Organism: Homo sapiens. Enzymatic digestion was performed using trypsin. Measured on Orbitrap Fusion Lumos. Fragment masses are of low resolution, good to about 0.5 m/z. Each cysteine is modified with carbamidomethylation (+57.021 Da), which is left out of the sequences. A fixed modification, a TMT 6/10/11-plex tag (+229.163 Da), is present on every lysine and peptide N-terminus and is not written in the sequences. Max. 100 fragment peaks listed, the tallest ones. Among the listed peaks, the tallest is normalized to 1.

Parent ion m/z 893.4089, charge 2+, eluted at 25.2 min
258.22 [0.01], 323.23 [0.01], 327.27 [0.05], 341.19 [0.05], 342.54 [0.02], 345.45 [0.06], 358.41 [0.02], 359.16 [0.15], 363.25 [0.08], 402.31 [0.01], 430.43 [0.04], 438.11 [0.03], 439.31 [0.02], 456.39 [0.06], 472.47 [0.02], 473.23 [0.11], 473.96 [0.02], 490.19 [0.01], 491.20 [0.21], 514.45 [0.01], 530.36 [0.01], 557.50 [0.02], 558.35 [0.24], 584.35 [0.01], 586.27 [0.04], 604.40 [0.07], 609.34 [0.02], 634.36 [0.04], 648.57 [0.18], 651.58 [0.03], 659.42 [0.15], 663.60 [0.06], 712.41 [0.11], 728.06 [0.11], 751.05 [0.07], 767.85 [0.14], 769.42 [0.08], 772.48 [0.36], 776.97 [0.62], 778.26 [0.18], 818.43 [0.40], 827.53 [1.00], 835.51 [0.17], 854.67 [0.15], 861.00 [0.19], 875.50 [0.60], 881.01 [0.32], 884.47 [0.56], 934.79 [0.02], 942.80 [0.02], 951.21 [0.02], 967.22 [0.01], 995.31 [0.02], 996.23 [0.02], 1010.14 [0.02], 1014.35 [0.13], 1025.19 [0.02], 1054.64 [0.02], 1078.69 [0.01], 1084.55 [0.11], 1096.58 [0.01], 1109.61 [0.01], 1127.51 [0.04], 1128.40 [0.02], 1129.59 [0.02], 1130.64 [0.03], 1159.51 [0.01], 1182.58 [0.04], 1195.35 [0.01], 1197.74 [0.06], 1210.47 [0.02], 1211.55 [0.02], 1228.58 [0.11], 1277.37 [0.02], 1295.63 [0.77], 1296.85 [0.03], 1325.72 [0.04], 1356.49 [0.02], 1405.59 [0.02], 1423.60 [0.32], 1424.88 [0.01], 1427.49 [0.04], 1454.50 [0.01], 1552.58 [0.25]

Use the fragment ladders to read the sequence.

Precursor record: m/z 893.4089 | charge 2+ | neutral mass 1784.803 Da.

From a start of water plus a proton (19.018), the y ions read from the C-terminal end:
y 363.25: +344.23 = a gap that this step does not resolve
y 491.20: +127.95 = Q
y 604.40: +113.20 = L/I
y 1014.35: +409.95 = a gap that this step does not resolve
y 1127.51: +113.16 = L/I
y 1228.58: +101.07 = T
y 1356.49: +127.91 = Q
y 1427.49: +71.00 = A
From the last y ion to the whole peptide (MH+): 358.32 = E with the terminal +229.16

b ladder as read from the N-terminus, with a proton (1.007) as the base:
b1 359.16: +358.15 = E with the terminal +229.16
b2 430.43: +71.27 = A
b3 558.35: +127.92 = Q
b4 659.42: +101.07 = T
b5 772.48: +113.06 = L/I
b 1054.64: +282.16 = a gap that this step does not resolve
b 1182.58: +127.94 = Q
b 1295.63: +113.05 = L/I
b 1423.60: +127.97 = Q
b 1552.58: +128.98 = E
Whole peptide (MH+, less water) minus the last b ion: 215.22 = possibly N + T, or Q + S (order not shown)

These singly charged ions give only part of the sequence: EAQTL[gap 282.16]QLQE[gap 215.22]. I and L are not distinguished.

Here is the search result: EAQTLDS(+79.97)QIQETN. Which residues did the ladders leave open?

DS(+79.97) weighs 282.025, for the gap of 282.16.
TN weighs 215.091, for the gap of 215.22.
Calculated mass 1784.803 Da; observed 1784.803 Da.

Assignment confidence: very strong
Identified fragments: 359.16: b1+, 363.25: y3+, 430.43: b2+, 473.23: y4-H2O+, 491.20: y4+, 558.35: b3+, 586.27: y5-H2O+, 604.40: y5+, 659.42: b4+, 772.48: b5+, 884.47: parent-H2O++, 1014.35: y8+, 1054.64: b7+, 1084.55: b8-H3PO4+, 1127.51: y9+, 1128.40: y9+ iso1, 1130.64: y10-H3PO4+, 1182.58: b8+, 1197.74: b9-H3PO4+, 1228.58: y10+, 1295.63: b9+, 1325.72: b10-H3PO4+, 1356.49: y11+, 1405.59: b10-H2O+, 1423.60: b10+, 1427.49: y12+, 1552.58: b11+